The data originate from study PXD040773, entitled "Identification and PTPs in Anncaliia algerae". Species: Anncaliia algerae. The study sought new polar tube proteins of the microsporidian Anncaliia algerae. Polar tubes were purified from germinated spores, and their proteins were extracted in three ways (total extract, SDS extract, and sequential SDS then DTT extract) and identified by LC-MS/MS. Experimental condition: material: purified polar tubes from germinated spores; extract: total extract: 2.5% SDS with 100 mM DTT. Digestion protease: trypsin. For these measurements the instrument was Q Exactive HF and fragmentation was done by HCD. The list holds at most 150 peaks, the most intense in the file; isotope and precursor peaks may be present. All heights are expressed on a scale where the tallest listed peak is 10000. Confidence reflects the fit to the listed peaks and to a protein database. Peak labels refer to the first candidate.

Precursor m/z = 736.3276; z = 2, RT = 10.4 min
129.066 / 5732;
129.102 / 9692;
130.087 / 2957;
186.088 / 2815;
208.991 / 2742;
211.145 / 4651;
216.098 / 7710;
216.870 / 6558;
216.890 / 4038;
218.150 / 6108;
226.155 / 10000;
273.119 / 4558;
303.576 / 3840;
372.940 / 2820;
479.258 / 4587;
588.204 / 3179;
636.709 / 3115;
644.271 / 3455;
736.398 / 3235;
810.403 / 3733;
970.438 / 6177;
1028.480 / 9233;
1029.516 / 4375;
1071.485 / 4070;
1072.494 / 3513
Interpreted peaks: {"218.150": "y(2) +AK", "479.258": "y(4) +NF", "810.403": "y(7) +TTE", "970.438": "y(8) +C(cam)", "1071.485": "y(9) +T", "216.098": "b(2) +TN", "273.119": "b(3) +G", "129.102": "y(1)-H2O", "130.087": "y(1)-NH3", "1072.494": "y(9) M+1"}
Candidates, best first:
* TNGQTC(cam)TTENFAK [secure, 99%]
Matched intensity: 43%; Cleavages seen: 7 of 12; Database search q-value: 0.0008; Taxon: Anncaliia algerae; Precursor neutral mass: 1470.641 Da